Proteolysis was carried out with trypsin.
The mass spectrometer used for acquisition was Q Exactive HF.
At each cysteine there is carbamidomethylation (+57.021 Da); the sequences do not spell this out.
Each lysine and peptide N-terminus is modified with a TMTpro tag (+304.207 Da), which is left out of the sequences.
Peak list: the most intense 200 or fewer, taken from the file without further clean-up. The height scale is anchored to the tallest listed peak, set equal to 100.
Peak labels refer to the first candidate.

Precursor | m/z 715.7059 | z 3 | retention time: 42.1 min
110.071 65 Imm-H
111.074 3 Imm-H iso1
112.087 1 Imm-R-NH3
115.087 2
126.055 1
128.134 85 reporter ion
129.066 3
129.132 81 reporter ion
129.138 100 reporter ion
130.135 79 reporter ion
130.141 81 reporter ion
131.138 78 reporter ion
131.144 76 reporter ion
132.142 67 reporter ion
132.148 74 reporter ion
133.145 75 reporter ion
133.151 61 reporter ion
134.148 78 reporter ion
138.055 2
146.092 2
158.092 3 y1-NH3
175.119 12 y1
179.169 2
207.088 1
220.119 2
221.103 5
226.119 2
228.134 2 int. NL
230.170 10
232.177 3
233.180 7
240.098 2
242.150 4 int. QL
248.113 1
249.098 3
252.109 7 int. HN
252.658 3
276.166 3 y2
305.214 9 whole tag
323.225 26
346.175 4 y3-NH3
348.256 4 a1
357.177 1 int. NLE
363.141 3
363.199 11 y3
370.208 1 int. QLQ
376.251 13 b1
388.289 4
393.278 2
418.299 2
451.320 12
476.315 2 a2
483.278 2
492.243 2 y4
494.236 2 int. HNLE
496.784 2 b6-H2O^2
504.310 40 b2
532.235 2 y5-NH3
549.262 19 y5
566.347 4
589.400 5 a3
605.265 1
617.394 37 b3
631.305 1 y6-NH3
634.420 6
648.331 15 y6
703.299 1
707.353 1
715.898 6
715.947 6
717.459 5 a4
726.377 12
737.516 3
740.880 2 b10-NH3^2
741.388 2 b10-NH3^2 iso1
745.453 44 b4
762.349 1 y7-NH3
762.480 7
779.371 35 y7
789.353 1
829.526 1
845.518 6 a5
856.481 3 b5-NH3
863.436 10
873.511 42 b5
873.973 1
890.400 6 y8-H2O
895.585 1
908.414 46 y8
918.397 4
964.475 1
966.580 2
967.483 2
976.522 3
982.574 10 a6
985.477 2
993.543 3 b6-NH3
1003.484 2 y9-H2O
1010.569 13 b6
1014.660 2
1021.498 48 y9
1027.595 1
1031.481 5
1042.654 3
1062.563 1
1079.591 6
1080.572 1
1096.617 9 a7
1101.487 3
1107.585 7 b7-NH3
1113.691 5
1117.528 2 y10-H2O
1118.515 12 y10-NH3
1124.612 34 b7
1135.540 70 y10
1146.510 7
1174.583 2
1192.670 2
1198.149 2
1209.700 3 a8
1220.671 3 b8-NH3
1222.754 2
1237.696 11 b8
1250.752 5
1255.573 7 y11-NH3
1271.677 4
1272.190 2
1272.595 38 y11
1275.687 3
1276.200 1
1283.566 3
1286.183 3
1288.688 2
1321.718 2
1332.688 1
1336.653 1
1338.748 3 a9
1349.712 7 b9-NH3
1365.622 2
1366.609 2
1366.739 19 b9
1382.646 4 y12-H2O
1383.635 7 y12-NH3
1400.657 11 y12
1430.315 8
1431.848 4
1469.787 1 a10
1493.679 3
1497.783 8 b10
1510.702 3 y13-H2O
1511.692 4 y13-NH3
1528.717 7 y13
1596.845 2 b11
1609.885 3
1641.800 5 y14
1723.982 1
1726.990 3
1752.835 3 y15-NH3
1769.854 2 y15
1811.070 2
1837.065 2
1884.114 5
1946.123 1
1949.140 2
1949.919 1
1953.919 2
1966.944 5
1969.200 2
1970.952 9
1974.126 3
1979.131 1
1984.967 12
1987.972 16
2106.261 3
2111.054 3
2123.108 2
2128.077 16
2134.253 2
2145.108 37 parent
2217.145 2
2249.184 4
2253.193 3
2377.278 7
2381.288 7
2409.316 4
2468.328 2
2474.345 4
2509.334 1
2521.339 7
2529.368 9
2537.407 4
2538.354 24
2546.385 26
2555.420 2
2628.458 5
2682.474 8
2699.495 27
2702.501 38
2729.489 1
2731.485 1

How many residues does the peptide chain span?
Peptide length = 16 residues.

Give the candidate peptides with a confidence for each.
AQLQQHNLEMVGESTR
Est. probability: 99%